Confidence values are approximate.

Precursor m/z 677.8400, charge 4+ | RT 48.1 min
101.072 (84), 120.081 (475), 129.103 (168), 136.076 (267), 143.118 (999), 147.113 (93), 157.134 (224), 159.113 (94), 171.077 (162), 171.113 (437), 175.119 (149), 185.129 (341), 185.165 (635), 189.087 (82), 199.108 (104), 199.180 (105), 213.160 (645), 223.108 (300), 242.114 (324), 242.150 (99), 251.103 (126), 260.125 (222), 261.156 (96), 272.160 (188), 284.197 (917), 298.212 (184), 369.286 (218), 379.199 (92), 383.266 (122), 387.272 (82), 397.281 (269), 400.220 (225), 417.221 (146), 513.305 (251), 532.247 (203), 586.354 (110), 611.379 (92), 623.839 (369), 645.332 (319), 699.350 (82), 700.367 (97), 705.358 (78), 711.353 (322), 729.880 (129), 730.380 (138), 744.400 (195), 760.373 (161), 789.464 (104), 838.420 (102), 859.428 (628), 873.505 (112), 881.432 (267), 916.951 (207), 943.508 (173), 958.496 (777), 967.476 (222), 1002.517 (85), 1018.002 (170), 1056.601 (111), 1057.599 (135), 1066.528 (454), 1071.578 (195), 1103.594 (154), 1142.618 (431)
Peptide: GITSAFPTTASSEPDWRDFRPLEK (confidence 99%)
Elemental formula: C121H182N32O39
Monoisotopic mass: 2707.3242 Da
Mass error: +2.5 ppm
Explained intensity: 35%
Cleavages seen: 12 of 23
Order not fixed by the main ion series: G1-I2, S4-A5, S11-E13, P14-D15, W16-D18, F19-E23
Fragment ions:
  147.113 y1
  789.464 y6
  623.839 y9 2+
  729.880 y11 2+
  881.432 y14 2+
  916.951 y15 2+
  967.476 y16 2+
  1018.002 y17 2+
  1066.528 y18 2+
  711.353 y18 3+
  760.373 y19 3+
  171.113 b2
  272.160 b3
  129.103 y1-H2O
  143.118 a2
  242.114 internal-TSA-H2O
  260.125 internal-TSA
  120.081 F immonium
  730.380 y11 2+ isotope

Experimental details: Sampled organism(s): Homo sapiens. Sample conditions: strain: HEK293T; medium: DMEM with 10% fetal calf serum and 2 mM glutamine; method: Q Exactive, HCD, label-free. The digesting enzyme was trypsin. The method of fragmentation was HCD.